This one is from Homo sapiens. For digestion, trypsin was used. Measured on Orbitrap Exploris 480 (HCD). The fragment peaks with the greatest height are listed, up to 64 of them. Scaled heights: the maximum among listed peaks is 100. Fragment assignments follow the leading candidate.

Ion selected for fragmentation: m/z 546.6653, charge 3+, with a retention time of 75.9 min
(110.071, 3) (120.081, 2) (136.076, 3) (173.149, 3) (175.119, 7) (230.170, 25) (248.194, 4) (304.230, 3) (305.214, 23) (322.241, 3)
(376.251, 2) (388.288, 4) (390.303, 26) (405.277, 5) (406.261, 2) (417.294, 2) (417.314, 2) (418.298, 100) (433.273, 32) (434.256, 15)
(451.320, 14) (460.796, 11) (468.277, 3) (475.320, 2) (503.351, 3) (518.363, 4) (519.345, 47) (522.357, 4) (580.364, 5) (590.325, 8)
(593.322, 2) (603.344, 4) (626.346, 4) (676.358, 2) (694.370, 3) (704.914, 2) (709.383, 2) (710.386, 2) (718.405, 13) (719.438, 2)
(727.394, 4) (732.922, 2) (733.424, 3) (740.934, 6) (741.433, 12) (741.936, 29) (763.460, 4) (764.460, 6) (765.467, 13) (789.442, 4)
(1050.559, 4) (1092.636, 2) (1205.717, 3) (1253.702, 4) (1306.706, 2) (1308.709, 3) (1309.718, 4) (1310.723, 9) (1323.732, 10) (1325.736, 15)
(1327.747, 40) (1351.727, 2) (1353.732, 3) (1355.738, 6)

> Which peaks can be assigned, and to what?
433.273 b1 | 305.214 tag ion | 451.320 y1 | 718.405 b4 | 460.796 y5(2+) | 405.277 a1 | 580.364 y2 | 789.442 b5 | 518.363 a2 | 1205.717 y8 | 719.438 y3-NH3 | 1092.636 y7

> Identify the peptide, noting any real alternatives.
[+304.2071]-QIGDALREK[+304.2071] [0.99]

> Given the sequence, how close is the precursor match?
Calculated m/z: 546.6659; error: -1.0 ppm.

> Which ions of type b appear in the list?
b1, b4 and b5.

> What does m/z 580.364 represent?
Ion: y2. m/z: 580.364. Corresponds to the last 2 residues (EK), charge 1+.

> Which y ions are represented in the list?
y1, y2, y5, y7 and y8.